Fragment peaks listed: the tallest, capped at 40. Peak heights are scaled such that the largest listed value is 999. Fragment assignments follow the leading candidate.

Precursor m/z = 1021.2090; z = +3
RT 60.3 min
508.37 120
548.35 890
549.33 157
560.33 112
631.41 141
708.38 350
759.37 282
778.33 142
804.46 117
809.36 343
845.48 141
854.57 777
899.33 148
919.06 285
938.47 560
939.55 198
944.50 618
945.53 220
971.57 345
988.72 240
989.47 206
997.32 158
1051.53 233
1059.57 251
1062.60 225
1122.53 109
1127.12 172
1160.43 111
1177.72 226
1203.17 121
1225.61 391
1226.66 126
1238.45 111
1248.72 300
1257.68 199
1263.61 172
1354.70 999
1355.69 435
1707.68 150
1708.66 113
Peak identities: y2 +PK[TMTpro] = 548.35, y3 +C[Carbamidomethyl] = 708.38, y4 +T = 809.36, y5 +E = 938.47, y6 +I = 1051.53, y7 +A = 1122.53, y13 = 1707.68, y13^2+ = 854.57, y14^2+ +E = 919.06, y17^2+ +APL = 1059.57, b3 +[TMTpro]-LAA = 560.33, b4 +A = 631.41, b5 +Q = 759.37, b7 +GQ = 944.50, b8^2+ +A = 508.37, b10 +PL = 1225.61, b11 +E = 1354.70, b19^2+ = 1062.60, b20^2+ +E = 1127.12, b21^2+ +T = 1177.72, b22^2+ +C[Carbamidomethyl] = 1257.68, y13-H2O^2+ = 845.48, y2 isotope = 549.33, y5 isotope = 939.55, b7 isotope = 945.53, b10 isotope = 1226.66, b11 isotope = 1355.69, y13 isotope = 1708.66
Putative peptide: [TMTpro]-LAAAQGQAPLEPTQDGSAIETC[Carbamidomethyl]PK[TMTpro]
Est. probability: 0.99
Modifications: a TMTpro tag on the N-terminus, carbamidomethylation on C22 and a TMTpro tag on K24
Monoisotopic mass: 3060.6047 Da
Error: +0.2 ppm
Intensity explained: 80%
Bonds covered: 13 of 23
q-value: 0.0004
Species: Homo sapiens
Order not fixed by the main ion series: L1-A3, G6-Q7, P9-L10, P12-S17, P23-K24

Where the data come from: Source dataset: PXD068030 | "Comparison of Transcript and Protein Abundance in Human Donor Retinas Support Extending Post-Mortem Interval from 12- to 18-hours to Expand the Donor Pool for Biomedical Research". The sample was taken from Homo sapiens. Experimental condition: material: retina (macular punch inferior to fovea); mixed in multiplex: post-mortem interval 12 h and 18 h, 7 donors; fraction: high pH fraction 22% acetonitrile. The peptides result from digestion with trypsin. Instrument and fragmentation method: Orbitrap Eclipse, CID. The fragment scans are low resolution (about ±0.5 m/z).